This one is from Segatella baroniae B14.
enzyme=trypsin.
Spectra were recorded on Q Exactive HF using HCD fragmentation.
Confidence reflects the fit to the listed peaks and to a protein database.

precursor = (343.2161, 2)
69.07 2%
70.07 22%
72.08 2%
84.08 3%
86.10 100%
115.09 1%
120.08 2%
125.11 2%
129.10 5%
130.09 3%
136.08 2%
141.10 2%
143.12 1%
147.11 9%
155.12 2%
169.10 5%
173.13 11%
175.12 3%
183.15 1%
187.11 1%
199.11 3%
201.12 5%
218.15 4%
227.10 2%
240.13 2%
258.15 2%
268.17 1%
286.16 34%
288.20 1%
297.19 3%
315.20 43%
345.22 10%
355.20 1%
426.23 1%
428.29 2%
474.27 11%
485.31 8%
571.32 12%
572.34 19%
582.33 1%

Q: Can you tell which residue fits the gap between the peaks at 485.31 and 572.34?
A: It works out to 87.03, which fits serine (S) (residue mass 87.03).

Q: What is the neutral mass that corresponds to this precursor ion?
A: First m/z − 1.00728, then × 2: 684.418 Da.

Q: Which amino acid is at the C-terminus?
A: Lysine [K].

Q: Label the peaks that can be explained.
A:
  147.11 y1
  218.15 y2
  315.20 y3
  428.29 y4
  485.31 y5
  572.34 y6
  201.12 b2
  258.15 b3
  129.10 y1-18
  130.09 y1-17
  297.19 y3-18
  240.13 b3-18
  173.13 a2
  141.10 int PA-28
  169.10 int PA
  268.17 int GLP
  355.20 int SGLP
  70.07 imm. P
  84.08 imm. K-17
  86.10 imm. L/I

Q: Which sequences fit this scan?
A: LSGLPAK, probability 99%

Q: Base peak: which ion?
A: The ion at m/z 86.10 is imm. L/I, corresponding to the immonium ion of leucine or isoleucine.

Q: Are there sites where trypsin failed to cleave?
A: No, none.